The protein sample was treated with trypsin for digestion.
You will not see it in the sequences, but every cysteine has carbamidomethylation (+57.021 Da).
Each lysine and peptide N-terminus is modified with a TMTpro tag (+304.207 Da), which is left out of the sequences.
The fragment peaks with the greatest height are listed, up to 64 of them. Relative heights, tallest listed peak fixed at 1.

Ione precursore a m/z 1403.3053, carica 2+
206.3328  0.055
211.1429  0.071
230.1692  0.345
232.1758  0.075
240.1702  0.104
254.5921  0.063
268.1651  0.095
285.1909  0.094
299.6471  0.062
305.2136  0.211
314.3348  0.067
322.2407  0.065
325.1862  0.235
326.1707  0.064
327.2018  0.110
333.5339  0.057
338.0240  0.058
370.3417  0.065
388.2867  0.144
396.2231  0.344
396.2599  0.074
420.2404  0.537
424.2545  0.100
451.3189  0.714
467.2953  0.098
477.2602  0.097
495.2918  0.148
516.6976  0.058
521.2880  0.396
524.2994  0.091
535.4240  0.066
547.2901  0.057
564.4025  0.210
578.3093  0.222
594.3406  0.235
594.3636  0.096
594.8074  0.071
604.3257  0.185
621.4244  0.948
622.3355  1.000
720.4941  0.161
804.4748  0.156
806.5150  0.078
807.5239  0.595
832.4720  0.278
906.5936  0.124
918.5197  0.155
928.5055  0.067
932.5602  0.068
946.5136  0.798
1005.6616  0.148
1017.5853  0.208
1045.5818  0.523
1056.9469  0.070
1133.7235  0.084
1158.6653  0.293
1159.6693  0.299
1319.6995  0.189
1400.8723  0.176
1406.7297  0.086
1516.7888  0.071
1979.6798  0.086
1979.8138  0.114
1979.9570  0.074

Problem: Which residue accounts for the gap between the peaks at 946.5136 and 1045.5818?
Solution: The residue mass of valine (V) is 99.0684, which matches the gap of 99.0682.

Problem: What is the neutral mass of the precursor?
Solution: It is 2804.596 Da, since (m/z − 1.00728) × 2 gives that value.

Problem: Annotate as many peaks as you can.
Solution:
y1+ +K 451.3189
y2+ +I 564.4025
y3+ +G 621.4244
y4+ +V 720.4941
y5+ +S 807.5239
y6+ +V 906.5936
y7+ +V 1005.6616
y8+ +Q 1133.7235
y11+ +PGI 1400.8723
b1+ +D 420.2404
b2+ +T 521.2880
b3+ +T 622.3355
b5+ +PL 832.4720
b6+ +N 946.5136
b7+ +V 1045.5818
b8+ +L 1158.6653
b3-H2O+ 604.3257
b6-H2O+ 928.5055
a3+ 594.3406
a5+ 804.4748
a6+ 918.5197
a7+ 1017.5853
int(PL) 211.1429
int(PGI) 268.1651
int(PLN) 325.1862
int(LNV) 327.2018
int(PGIQ) 396.2231
int(PLNV) 424.2545
int(PGIQV) 495.2918
int(PGIQVV) 594.3636
tag ion 305.2136
b8+ isotope 1159.6693

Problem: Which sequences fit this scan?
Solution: DTTPLNVLCSPGIQVVSVGIK
Confidence: 99%

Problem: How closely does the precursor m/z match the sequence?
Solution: The m/z should be 1403.3056 in theory, so the error is -0.2 ppm.

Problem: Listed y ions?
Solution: y1, y2, y3, y4, y5, y6, y7, y8 and y11.

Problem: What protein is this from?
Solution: Collagen alpha-1(VI) chain (COL6A1, P12109), residues 737 to 757.